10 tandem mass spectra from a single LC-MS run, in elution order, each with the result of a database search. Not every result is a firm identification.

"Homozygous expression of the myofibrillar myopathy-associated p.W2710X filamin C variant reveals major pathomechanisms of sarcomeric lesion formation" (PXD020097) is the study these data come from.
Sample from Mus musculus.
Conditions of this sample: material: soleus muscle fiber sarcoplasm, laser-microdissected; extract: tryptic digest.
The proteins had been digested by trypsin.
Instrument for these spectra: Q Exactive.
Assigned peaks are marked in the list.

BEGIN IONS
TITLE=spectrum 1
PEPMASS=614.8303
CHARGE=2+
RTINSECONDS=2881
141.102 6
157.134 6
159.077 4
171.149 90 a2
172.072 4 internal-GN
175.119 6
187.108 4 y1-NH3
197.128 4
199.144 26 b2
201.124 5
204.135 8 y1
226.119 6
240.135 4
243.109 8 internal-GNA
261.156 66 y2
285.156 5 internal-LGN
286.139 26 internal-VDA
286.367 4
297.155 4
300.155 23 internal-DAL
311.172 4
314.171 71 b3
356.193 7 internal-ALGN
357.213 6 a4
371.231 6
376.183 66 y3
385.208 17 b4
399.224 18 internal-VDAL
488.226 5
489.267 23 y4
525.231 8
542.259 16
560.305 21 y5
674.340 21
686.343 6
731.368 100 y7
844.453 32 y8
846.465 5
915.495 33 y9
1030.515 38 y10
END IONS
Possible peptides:
* VVDALGNAIDGK(cam): fair

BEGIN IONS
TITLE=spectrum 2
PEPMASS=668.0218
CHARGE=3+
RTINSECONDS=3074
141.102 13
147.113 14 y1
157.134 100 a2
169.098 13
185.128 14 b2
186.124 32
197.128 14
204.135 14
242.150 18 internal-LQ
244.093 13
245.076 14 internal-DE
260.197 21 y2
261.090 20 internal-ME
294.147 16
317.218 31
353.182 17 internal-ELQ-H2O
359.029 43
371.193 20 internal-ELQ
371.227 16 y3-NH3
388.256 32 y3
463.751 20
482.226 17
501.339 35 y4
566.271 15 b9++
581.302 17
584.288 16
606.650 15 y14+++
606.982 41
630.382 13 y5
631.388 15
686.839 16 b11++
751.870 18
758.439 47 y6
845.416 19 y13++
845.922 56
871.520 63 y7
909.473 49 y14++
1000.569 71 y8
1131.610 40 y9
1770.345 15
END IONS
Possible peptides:
* ALKDEEK(cam)MELQEIQLK: speculative
* ALKDE(cam)EKMELQEIQLK: speculative
* ALKDEE(cam)KMELQEIQLK: speculative
* ALKD(cam)EEKMELQEIQLK: speculative
The fragments leave the site open.

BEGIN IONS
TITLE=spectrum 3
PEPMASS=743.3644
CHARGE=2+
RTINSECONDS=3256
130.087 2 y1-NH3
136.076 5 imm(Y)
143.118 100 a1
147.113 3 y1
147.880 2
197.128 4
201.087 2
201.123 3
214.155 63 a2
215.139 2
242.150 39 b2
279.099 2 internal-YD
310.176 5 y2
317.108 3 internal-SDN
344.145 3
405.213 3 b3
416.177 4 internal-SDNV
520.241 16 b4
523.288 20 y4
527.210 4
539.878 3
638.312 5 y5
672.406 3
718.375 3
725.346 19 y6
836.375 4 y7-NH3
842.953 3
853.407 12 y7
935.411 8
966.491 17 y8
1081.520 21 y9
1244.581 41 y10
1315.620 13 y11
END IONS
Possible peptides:
* (cam)-IAYDLQSDNVYK: fair

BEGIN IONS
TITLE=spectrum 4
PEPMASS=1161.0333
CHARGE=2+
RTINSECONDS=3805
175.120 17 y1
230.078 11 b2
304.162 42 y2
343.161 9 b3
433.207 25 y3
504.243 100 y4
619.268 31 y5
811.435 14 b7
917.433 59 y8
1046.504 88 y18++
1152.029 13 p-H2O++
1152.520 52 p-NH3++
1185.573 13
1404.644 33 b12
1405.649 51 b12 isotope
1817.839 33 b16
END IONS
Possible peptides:
* NDLQLQVQAEQDNLADAEER, carrying a sodium ion in place of a proton (+21.982 Da) at an undetermined site: tentative

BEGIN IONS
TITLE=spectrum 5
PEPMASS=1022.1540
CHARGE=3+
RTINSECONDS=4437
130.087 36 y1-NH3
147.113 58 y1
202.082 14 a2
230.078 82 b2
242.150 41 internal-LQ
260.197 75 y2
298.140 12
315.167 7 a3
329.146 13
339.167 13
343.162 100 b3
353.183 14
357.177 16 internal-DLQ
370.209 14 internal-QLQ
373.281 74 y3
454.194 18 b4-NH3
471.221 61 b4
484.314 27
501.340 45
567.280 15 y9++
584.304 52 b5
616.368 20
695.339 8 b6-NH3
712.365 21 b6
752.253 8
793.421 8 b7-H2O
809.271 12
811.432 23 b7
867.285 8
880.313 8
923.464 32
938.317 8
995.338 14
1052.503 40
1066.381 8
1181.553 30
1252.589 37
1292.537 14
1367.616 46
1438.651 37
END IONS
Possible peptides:
* NDLQLQVQSETENLMDAEERC(cam)EGLIK at M+2: good
Protein's organism: Mus musculus
Residues whose order the peaks leave open: N1-D2, Q8-A17, E18-G23

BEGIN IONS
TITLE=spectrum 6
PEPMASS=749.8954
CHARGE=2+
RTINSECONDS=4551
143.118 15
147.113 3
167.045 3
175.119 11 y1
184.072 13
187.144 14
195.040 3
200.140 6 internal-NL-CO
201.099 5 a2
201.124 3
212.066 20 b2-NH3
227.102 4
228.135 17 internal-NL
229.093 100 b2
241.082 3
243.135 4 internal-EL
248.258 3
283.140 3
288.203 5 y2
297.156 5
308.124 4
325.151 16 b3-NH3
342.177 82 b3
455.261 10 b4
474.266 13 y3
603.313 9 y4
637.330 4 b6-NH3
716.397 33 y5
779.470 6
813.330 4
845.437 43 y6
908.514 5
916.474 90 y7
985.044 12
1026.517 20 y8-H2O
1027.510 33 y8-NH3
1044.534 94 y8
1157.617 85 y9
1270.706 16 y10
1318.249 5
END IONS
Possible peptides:
* NNLLQAELEE(cam)LR: fair

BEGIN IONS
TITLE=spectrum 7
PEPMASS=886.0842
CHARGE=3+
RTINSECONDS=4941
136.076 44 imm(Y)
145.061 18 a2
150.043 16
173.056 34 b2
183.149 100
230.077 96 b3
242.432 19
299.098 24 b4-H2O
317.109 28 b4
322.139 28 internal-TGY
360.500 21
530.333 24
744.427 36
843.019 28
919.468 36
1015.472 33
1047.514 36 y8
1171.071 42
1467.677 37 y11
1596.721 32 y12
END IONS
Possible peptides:
* DGGSPITGYLVEYQEEGDK(cam)DWIK: speculative
* DGGSPITGYLVEYQEE(cam)GDKDWIK: speculative
* DGGSPITGYLVEYQEEGD(cam)KDWIK: speculative
* DGGSPITGYLVEYQEEGDKD(cam)WIK: speculative
The fragments leave the site open.

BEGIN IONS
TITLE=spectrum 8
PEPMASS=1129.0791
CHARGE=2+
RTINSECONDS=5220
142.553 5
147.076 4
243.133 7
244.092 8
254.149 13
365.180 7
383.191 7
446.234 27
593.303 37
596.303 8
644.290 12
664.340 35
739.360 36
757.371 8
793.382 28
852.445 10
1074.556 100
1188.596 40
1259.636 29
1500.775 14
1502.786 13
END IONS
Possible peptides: unknown

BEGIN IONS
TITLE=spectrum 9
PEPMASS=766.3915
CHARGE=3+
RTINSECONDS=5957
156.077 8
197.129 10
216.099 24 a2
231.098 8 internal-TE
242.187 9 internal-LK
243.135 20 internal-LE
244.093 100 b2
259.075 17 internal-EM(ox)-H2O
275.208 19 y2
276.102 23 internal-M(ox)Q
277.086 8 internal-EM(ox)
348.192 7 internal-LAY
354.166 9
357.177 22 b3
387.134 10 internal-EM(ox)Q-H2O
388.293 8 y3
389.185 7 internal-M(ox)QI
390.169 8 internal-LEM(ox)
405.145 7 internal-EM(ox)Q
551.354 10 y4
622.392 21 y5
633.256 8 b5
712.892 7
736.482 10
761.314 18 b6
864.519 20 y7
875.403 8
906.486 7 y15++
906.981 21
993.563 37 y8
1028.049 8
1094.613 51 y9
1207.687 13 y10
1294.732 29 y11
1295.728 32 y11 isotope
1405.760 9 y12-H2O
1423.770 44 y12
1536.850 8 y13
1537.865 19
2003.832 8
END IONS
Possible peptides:
* (cam)-ADLEM(ox)QIESLTEELAYLKK: fair

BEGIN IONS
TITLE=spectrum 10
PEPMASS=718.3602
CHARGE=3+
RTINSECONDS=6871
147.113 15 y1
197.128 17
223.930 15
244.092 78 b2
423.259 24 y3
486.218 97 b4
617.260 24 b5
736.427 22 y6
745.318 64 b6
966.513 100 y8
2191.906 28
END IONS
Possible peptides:
* (cam)-ADLEMQIESLTEELAYLK: tentative